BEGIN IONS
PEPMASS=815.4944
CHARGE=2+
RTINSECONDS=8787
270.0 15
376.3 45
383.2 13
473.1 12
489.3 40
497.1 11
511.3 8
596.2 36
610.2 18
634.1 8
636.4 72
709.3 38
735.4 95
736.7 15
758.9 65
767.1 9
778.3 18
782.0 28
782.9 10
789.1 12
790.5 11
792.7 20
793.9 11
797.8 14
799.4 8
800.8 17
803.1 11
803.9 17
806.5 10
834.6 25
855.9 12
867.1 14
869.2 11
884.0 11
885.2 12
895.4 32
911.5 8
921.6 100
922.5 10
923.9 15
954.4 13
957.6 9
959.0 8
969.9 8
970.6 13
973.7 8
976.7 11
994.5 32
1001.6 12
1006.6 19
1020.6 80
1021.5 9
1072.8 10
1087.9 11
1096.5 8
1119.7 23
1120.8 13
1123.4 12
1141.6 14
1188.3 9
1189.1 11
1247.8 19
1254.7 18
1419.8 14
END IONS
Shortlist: {"IPGDQVVSVVFIK[TMT6plex]": "very high"}
Mods: a TMT 6/10/11-plex tag on K13 | Formula: C74[13C]4H129N16[15N]O20 | Theoretical neutral mass: 1628.9704 Da | Precursor error: +2.3 ppm | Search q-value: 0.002 | Protein match: Basement membrane-specific heparan sulfate proteoglycan core protein (HSPG2, P98160) | Location: 126-138 | Protein's organism: Homo sapiens | Order not shown by the fragments: G3-D4
Peak assignments:
376.3: y1
383.2: b4
489.3: y2
511.3: b5
610.2: b6
636.4: y3
709.3: b7
735.4: y4
758.9: y12++
778.3: b8-H2O
806.5: precursor-H2O++
834.6: y5
895.4: b9
921.6: y6
922.5: y6 iso1
994.5: b10
1020.6: y7
1021.5: y7 iso1
1119.7: y8
1120.8: y8 iso1
1141.6: b11
1247.8: y9
1254.7: b12
1419.8: y11

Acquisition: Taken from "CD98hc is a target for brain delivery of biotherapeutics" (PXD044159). Organism: Homo sapiens. Peptides were produced with trypsin as the protease. Fragmentation: CID; instrument: Orbitrap Fusion. Low-resolution MS/MS; allow 0.5 m/z on fragment masses.